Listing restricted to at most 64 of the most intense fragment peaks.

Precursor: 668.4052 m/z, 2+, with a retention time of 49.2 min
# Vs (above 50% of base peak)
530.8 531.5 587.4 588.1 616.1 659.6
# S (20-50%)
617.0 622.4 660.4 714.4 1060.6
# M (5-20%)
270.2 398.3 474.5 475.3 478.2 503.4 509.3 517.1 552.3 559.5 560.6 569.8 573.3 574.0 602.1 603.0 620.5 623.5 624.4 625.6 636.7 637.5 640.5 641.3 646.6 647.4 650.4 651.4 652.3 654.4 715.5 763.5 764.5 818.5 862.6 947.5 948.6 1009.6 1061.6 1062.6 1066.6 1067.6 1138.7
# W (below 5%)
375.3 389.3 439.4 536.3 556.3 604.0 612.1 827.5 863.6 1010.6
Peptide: LRPAALPVELLGS - 0.99
PTMs: none | Chemical formula: C61H106N16O17 | Monoisotopic mass: 1334.7922 Da | Mass error: +2.7 ppm | Cleavages seen: 8 of 12 | Stretches of unproven order: L1-R2, P3-A5, P7-V8
Explained peaks:
616.1 → b12++
659.6 → precursor-H2O++
587.4 → b11++
530.8 → b10++
622.4 → b6
1060.6 → b10
714.4 → y7
1061.6 → b10 13C
623.5 → b6 13C
947.5 → b9
1066.6 → y11
715.5 → y7 13C
1067.6 → y11 13C
509.3 → b5
948.6 → b9 13C
818.5 → b8
270.2 → b2
827.5 → y8
389.3 → y4

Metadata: The sample: run type: standard; material: synthetic tryptic peptide pool. The peptide ions were fragmented by CID; the mass spectrometer was Orbitrap Fusion ETD. Fragment masses are of low resolution, good to about 0.5 m/z. Origin: chemical peptide synthesis.